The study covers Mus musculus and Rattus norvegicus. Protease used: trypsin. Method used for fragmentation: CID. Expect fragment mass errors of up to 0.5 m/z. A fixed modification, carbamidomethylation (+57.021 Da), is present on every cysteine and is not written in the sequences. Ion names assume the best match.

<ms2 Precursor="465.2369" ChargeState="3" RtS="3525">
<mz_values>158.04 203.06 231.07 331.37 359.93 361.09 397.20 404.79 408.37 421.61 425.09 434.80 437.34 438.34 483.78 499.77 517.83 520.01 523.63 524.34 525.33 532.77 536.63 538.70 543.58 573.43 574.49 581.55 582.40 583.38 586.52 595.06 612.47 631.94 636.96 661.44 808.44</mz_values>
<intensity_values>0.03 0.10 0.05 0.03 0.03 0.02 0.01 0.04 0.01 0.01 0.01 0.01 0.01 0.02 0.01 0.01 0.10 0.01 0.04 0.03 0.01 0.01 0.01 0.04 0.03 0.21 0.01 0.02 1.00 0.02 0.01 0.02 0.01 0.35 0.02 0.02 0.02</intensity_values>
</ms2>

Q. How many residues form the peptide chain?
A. 11 residues in total.

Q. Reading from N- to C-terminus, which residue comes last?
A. Arginine [R].

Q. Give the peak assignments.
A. 158.04 y1-NH3, 203.06 a2, 231.07 b2, 331.37 y5++, 404.79 y6++, 524.34 y4, 525.33 y4 isotope, 573.43 y9-H2O++, 582.40 y9++, 631.94 y10++, 661.44 y5

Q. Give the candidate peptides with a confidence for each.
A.
* MVEILFHYADR, 99%

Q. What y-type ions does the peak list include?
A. y4, y5, y6, y9 and y10.

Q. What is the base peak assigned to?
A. For m/z 582.40, the assignment is y9++: the last 9 residues (EILFHYADR), charge 2+.

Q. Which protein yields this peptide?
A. Vacuolar protein sorting-associated protein 8 homolog (Vps8, Q0P5W1, Mus musculus), residues 547 to 557; it is shared, with other genes numbering 2.

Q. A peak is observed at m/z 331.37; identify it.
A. The ion y5++ gives the peak at m/z 331.37; it corresponds to the last 5 residues (HYADR), charge 2+.